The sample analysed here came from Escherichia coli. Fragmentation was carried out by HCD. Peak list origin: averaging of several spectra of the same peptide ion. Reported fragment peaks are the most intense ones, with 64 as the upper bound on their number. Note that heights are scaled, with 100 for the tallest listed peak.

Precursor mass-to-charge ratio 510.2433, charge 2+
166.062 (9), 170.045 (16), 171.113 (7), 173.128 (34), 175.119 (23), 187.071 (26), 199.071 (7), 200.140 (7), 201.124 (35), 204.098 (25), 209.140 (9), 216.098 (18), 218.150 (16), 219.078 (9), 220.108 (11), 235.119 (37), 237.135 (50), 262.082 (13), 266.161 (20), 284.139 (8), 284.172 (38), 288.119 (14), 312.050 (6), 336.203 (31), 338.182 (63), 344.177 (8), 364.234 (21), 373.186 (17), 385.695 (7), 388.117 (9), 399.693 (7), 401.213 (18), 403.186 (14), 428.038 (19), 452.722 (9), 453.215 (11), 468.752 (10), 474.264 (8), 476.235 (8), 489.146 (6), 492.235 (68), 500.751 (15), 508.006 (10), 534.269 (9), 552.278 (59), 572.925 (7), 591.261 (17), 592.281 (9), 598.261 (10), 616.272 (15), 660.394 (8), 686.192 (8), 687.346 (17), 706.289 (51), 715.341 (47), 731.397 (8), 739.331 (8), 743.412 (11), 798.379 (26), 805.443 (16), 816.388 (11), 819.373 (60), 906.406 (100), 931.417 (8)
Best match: VHVTDYTNA (99%)
PTMs: none | Molecular formula: C44H66N12O16 | Matched intensity: 31% | Backbone bonds with an ion: 5 of 8 | Protein match: Glycerol kinase (glpK, P0A6F3) | Residues: 179-187 | Species: Escherichia coli | Order taken from the database: V1-H2, T4-D5, N8-A9
Labelled peaks:
166.062 9 n/a
170.045 16 n/a
171.113 7 n/a
173.128 34 n/a
175.119 23 n/a
187.071 26 y2-NH3
199.071 7 n/a
200.140 7 n/a
201.124 35 n/a
204.098 25 y2
209.140 9 a2
216.098 18 n/a
218.150 16 n/a
219.078 9 n/a
220.108 11 n/a
235.119 37 n/a
237.135 50 b2
262.082 13 n/a
266.161 20 n/a
284.139 8 n/a
284.172 38 n/a
288.119 14 y3-NH3
312.050 6 n/a
336.203 31 b3
338.182 63 int(HVT)
344.177 8 n/a
364.234 21 n/a
373.186 17 n/a
385.695 7 n/a
388.117 9 n/a
399.693 7 b7-H2O++
401.213 18 n/a
403.186 14 n/a
428.038 19 n/a
452.722 9 n/a
453.215 11 int(HVTD)
468.752 10 n/a
474.264 8 n/a
476.235 8 n/a
489.146 6 n/a
492.235 68 n/a
500.751 15 n/a
508.006 10 n/a
534.269 9 b5-H2O
552.278 59 b5
572.925 7 n/a
591.261 17 n/a
592.281 9 n/a
598.261 10 n/a
616.272 15 n/a
660.394 8 n/a
686.192 8 n/a
687.346 17 a6
706.289 51 n/a
715.341 47 b6
731.397 8 n/a
739.331 8 n/a
743.412 11 n/a
798.379 26 b7-H2O
805.443 16 n/a
816.388 11 b7
819.373 60 n/a
906.406 100 n/a
931.417 8 n/a